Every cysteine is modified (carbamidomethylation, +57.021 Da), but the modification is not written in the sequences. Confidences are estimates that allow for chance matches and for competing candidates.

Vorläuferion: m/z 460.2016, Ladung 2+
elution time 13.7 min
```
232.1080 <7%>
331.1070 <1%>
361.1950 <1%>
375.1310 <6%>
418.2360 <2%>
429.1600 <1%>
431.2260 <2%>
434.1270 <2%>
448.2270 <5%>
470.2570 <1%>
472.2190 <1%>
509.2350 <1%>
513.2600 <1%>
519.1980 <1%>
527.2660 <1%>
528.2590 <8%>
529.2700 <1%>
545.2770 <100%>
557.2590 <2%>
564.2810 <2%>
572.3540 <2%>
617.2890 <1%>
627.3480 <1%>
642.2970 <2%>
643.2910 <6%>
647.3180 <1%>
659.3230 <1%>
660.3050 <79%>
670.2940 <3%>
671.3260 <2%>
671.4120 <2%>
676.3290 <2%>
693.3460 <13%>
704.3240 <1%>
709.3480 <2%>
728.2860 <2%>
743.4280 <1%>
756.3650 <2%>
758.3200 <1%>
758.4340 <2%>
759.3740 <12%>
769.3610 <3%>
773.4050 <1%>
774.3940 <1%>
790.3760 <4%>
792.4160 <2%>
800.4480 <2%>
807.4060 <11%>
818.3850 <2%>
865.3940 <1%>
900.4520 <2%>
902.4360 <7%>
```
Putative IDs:
#1 CVDPSWR, very strong, 99%
Chemical formula: C39H58N12O12S
Calculated monoisotopic mass: 918.4018 Da
Intensity explained: 66%
Bond coverage: 5 of 6
From protein: 60S ribosomal protein L32 (PDIGIT_LOCUS14046, A0A9W4UR92)
Protein positions: 89-95
Organism: Periconia digitata
Neutral mass: 918.389 Da
Order not fixed by the main ion series: W6-R7
Ion assignments: {"a2": 232.1080, "y2": 361.1950, "b3": 375.1310, "y3": 448.2270, "y4-H2O": 527.2660, "y4": 545.2770, "y5-H2O": 642.2970, "y5": 660.3050, "y6": 759.3740}

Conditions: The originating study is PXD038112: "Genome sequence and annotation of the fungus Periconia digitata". Origin (species): Periconia digitata. The protease used was trypsin. Acquisition was done on timsTOF Pro.